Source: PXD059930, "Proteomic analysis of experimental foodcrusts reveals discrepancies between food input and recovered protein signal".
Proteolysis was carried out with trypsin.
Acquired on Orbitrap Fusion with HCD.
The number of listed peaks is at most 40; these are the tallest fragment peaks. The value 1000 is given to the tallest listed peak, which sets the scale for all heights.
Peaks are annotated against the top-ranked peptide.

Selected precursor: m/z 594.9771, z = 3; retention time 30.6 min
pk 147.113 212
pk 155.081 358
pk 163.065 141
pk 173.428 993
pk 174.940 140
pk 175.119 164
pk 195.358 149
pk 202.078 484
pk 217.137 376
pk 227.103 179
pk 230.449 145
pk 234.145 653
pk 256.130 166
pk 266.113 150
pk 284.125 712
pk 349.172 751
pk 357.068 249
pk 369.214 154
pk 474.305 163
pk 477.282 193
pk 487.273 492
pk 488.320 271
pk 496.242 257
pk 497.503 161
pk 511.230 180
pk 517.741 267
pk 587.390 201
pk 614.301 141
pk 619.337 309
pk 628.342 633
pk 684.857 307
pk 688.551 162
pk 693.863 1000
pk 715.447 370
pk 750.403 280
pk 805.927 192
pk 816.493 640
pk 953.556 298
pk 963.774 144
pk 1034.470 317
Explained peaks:
175.12,y1+
488.32,y4+
587.39,y5+
715.45,y6+
816.49,y7+
953.56,y8+
477.28,y8++
628.34,y12++
693.86,y13++
750.40,y14++
155.08,b2+
284.13,b3+
619.34,y12-H2O++
684.86,y13-H2O++
805.93,y15-H2O++
266.11,b3-H2O+
256.13,a3+
227.10,int PE
Shortlist:
  GPEIMGSSAHTQVIVTR, secure
Mods: none | Elemental formula: C75H127N23O25S | Monoisotopic mass: 1781.9094 Da | Mass error: +0.0 ppm | Share of listed intensity explained: 49% | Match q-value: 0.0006 | Residues the ladder does not order: G1-P2, G6-A9, I14-T16